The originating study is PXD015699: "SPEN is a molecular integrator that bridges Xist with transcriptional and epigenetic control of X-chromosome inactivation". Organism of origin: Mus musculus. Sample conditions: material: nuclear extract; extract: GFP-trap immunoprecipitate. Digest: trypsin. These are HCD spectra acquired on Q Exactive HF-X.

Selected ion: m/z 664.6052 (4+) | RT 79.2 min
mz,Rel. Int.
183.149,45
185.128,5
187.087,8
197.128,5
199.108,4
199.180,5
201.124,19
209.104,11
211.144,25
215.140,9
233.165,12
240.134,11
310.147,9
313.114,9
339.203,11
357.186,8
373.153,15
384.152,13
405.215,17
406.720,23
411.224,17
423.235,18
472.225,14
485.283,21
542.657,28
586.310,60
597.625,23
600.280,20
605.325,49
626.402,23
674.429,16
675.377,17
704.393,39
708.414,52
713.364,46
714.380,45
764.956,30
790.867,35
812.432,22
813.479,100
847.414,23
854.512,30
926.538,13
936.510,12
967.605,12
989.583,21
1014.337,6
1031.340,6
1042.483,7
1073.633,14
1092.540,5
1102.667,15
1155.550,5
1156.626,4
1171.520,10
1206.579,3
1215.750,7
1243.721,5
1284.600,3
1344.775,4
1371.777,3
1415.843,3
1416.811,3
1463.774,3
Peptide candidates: {"HATIYPTEEELQAVQKIVSITER": 0.99}
Explained intensity: 23% | Protein match: Zinc finger RNA-binding protein (Zfr, O88532) | Neutral mass: 2654.392 Da
Matched peaks: b2 (209.104) | b3 (310.147) | y3 (405.215) | b4 (423.235) | y5 (605.325) | y6 (704.393) | b19+++ (713.364) | b15-NH3++ (847.414) | y16++ (936.510) | b9 (1042.483) | y9 (1073.633) | b10 (1171.520) | y11 (1243.721) | b11 (1284.600) | y12 (1371.777)